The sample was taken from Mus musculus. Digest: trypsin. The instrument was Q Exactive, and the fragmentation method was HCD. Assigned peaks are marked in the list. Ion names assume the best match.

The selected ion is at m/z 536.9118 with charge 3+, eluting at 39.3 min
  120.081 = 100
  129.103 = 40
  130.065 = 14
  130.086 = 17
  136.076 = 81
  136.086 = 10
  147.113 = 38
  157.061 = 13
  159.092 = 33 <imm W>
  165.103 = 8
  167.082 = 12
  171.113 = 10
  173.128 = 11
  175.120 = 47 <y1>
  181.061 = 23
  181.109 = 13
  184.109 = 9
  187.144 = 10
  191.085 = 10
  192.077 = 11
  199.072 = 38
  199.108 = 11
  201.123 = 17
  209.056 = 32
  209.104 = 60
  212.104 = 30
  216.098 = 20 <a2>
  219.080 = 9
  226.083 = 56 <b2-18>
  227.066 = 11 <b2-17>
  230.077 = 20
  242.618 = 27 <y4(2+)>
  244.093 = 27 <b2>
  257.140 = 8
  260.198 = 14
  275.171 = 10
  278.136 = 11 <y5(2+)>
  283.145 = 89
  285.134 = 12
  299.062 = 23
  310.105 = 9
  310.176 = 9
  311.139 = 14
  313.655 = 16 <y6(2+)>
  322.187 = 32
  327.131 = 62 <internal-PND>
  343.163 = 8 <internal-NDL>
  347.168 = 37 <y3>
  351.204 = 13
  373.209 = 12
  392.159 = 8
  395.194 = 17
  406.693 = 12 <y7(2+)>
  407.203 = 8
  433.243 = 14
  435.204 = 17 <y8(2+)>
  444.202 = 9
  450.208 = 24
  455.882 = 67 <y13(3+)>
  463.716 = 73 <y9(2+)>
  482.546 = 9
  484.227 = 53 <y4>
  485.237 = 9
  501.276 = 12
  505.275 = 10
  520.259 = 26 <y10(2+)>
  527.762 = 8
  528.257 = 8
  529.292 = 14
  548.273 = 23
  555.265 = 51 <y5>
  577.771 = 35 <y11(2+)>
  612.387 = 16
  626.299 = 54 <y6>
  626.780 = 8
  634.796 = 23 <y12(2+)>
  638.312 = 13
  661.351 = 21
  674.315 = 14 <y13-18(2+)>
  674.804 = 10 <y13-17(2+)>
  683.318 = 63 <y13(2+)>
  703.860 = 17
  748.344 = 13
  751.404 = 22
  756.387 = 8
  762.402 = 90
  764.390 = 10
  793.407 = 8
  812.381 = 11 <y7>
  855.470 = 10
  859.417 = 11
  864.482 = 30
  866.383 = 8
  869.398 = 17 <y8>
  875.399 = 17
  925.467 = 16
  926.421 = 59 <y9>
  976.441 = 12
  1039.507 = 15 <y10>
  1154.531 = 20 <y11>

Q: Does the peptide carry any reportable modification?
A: No, there is none to report.

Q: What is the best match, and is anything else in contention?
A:
* ENPNDLGGWAAHGDR (confidence 99%)
Probably mixed in: FYTIDTGQK (2+), giving y1 147.11, y2 275.17, b2 311.14, y4 433.24, y6 661.35, y7 762.40, y8 925.47